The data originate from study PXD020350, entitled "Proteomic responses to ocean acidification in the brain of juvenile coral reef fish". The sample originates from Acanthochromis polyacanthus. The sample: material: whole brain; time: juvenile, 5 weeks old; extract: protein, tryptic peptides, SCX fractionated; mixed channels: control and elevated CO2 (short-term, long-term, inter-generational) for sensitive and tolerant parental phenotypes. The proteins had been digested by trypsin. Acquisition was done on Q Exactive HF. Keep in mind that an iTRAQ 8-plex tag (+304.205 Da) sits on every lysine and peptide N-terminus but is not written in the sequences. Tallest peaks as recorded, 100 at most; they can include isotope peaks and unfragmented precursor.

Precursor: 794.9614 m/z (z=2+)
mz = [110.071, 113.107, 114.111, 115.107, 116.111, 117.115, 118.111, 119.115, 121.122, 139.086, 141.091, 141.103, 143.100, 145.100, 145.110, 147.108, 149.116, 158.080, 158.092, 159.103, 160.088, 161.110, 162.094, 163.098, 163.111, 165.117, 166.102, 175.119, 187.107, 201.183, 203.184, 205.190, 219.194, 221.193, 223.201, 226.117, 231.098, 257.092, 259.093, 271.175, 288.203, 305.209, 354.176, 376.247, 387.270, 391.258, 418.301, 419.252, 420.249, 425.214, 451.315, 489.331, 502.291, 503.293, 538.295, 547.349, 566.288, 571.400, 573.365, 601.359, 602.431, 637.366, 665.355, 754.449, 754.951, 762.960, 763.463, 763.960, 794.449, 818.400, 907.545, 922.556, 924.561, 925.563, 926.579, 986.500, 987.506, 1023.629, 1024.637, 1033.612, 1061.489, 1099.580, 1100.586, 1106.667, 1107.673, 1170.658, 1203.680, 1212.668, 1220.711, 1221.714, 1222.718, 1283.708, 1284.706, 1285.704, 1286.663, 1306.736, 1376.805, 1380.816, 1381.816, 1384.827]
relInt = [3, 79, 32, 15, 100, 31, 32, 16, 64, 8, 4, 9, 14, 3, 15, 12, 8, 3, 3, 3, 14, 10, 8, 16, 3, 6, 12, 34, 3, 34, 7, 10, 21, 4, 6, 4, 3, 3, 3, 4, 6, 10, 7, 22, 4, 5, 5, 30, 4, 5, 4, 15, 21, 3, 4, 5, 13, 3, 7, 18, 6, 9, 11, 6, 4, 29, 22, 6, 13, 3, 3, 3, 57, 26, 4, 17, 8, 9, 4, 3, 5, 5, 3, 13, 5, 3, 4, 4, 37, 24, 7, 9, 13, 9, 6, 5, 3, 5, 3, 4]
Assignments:
y1 175.119
y2 288.203
y3 387.270
y5 571.400
y8 924.561
y9 1023.629
y10 1170.658
b1 419.252
b2 566.288
b3 665.355
y1-NH3 158.092
y2-NH3 271.175
y8-NH3 907.545
y10-CH4SO 1106.667
b2-CH4SO 502.291
b3-CH4SO 601.359
b9-H2O 1283.708
b9-NH3 1284.706
a1 391.258
a2 538.295
a3 637.366
precursor-CH4SO(2+) 762.960
PQQ internal 354.176
PQQA internal 425.214
reporter ion 113.107
reporter ion 114.111
reporter ion 115.107
reporter ion 116.111
reporter ion 117.115
reporter ion 118.111
reporter ion 119.115
reporter ion 121.122
b2-CH4SO 13C 503.293
precursor-CH4SO(2+) 13C 763.463
precursor-CH4SO(2+) 13C2 763.960
y8 13C 925.563
y9 13C 1024.637
y10-CH4SO 13C 1107.673
b9-NH3 13C 1285.704
Likeliest peptide: NM[Oxidation]VPQQALVIR
Confidence: almost certain
Close rivals: none found
Mods: oxidation on M2
Calculated monoisotopic mass: 1587.9074 Da
Matched intensity: 60%
Bond coverage: 7 of 10
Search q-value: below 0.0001
Precursor neutral mass: 1587.908 Da
Order not shown by the fragments: P4-Q6, A7-L8